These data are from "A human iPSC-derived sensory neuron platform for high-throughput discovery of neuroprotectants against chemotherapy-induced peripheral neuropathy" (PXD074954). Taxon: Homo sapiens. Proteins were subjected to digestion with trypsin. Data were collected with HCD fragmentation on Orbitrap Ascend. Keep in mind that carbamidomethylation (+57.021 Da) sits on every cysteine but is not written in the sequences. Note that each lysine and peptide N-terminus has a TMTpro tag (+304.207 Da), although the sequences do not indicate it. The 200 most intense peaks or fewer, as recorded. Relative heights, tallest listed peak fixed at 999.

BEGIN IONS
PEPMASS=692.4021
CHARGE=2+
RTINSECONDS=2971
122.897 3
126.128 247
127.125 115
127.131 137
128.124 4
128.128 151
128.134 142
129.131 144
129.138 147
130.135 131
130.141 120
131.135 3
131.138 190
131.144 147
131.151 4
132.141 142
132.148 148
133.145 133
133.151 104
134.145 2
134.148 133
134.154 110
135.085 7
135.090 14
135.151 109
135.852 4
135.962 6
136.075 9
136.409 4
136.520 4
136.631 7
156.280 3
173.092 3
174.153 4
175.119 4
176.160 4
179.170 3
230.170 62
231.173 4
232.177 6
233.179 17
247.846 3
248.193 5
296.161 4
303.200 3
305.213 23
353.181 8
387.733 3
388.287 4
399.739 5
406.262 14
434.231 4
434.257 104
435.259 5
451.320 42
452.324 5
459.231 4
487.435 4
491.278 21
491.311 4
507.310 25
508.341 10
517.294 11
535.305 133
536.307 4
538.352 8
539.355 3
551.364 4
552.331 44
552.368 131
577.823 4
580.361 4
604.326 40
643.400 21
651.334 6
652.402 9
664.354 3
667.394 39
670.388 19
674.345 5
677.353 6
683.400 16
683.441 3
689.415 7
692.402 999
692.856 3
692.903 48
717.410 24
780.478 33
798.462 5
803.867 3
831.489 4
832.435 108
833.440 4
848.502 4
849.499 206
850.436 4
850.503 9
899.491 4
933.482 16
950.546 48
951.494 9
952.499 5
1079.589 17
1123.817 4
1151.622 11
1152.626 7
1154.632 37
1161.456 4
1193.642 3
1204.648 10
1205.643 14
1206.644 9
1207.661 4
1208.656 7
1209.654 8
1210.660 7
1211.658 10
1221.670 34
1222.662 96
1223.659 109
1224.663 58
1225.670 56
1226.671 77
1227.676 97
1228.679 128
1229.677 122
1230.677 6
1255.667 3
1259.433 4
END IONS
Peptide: ETS[-18.0106]LDTK
P(correct): 90%
Runners-up: none
Modifications: dehydration on S3
Elemental formula: C48[13C]14H104N10[15N]4O20
Monoisotopic mass: 1382.7902 Da
Mass error: -0.4 ppm
Share of listed intensity explained: 77%
Cleavages seen: 6 of 6
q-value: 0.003
Organism: Homo sapiens
Precursor neutral mass: 1382.790 Da
Assignments:
ion	m/z
reporter ion	126.128
reporter ion	127.125
reporter ion	127.131
reporter ion	128.124
reporter ion	128.128
reporter ion	128.134
reporter ion	129.131
reporter ion	129.138
reporter ion	130.135
reporter ion	130.141
reporter ion	131.135
reporter ion	131.138
reporter ion	131.144
reporter ion	131.151
reporter ion	132.141
reporter ion	132.148
reporter ion	133.145
reporter ion	133.151
reporter ion	134.145
reporter ion	134.148
reporter ion	134.154
reporter ion	135.151
intact tag	305.213
a1	406.262
b1	434.257
b1 M+1	435.259
y1	451.320
y1 M+1	452.324
a2	507.310
b2-H2O	517.294
b2	535.305
b2 M+1	536.307
y2	552.368
b3	604.326
y3	667.394
prec-H2O^2	683.400
a4	689.415
prec^2	692.402
prec^2 M+1	692.903
b4	717.410
y4	780.478
y5-H2O	831.489
b5	832.435
b5 M+1	833.440
y5	849.499
y5 M+1	850.503
b6	933.482
y6	950.546